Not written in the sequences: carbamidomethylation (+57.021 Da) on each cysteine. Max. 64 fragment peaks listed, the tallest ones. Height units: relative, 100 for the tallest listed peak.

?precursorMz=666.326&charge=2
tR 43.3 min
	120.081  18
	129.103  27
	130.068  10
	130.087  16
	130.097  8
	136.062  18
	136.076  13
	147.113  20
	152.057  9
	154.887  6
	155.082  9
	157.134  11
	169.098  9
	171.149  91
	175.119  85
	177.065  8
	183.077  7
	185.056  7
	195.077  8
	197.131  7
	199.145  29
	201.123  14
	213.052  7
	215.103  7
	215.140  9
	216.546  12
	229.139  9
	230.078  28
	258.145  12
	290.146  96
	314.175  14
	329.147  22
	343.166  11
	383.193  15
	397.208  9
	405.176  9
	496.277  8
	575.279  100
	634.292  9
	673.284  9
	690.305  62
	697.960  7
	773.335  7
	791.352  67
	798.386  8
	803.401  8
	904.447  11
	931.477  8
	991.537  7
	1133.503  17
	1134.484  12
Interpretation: VVDNLTN[Deamidated]GIDDR
Certainty: 99%
Modified residues: deamidation on N7; Molecular formula: C54H90N16O23; Theoretical neutral mass: 1330.6365 Da; Explained intensity: 64%; Cleavages seen: 9 of 11; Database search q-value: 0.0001; Protein: Thymidylate synthase (thyA, B4F2G6); Residues: 129-140; Species: Proteus mirabilis
Peak labels: 171.149 = a2, 175.119 = y1, 199.145 = b2, 215.103 = VD internal, 215.140 = LT internal, 230.078 = DN internal, 290.146 = y2, 314.175 = b3, 329.147 = VDN internal, 405.176 = y3, 575.279 = y5, 673.284 = y6-NH3, 690.305 = y6, 773.335 = y7-H2O, 791.352 = y7, 904.447 = y8, 1133.503 = y10

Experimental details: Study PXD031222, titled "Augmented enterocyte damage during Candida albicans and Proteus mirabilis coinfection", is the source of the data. The study covers Candida albicans and Proteus mirabilis HI4320. Experimental condition: strain: HI4320; medium: KBM cell culture medium; treatment: none (unconditioned medium); time: 5 h. Digestion enzyme: trypsin. The instrument used was Q Exactive HF.